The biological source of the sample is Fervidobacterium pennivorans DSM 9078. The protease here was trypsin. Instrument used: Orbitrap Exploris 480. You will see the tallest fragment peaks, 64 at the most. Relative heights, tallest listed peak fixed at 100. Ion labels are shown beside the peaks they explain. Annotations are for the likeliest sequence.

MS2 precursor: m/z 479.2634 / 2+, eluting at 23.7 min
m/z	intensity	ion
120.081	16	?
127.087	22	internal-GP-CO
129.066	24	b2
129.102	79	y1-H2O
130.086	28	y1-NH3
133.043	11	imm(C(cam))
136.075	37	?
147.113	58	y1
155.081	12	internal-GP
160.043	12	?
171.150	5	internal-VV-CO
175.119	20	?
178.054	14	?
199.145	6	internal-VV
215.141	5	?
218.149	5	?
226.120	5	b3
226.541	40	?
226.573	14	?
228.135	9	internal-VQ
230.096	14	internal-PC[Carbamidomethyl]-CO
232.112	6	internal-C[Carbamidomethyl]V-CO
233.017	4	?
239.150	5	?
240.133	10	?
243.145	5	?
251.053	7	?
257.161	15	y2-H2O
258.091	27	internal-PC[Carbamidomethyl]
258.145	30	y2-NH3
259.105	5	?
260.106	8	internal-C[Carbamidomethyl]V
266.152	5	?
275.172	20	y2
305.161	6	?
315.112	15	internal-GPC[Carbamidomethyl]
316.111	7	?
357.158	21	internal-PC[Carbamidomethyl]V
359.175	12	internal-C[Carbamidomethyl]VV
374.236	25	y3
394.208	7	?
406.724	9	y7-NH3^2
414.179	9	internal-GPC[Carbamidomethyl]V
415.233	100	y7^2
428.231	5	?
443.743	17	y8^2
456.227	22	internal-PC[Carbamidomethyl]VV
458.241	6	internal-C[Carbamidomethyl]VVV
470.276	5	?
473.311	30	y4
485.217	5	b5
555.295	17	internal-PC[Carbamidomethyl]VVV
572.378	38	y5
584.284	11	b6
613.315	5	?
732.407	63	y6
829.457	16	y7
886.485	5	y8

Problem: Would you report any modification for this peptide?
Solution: Yes. To be listed: carbamidomethylation on C4.

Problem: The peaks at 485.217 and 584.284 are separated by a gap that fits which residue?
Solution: They sit 99.067 apart, and that matches valine (V) (residue mass 99.068).

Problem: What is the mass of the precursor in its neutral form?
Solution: Neutral mass: 956.512 Da; formula: (m/z − 1.00728) × 2.

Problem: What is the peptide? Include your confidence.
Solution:
1. AGPC[Carbamidomethyl]VVVQK | very high, 99%

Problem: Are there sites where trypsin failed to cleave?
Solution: No missed cleavages.

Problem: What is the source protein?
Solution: Large ribosomal subunit protein uL3 (rplC, H9UD97), residues 29 to 37.

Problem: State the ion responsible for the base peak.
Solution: The ion at m/z 415.233 is y7^2, corresponding to the last 7 residues (PCVVVQK), charge 2+.

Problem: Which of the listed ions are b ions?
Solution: b2, b3, b5 and b6.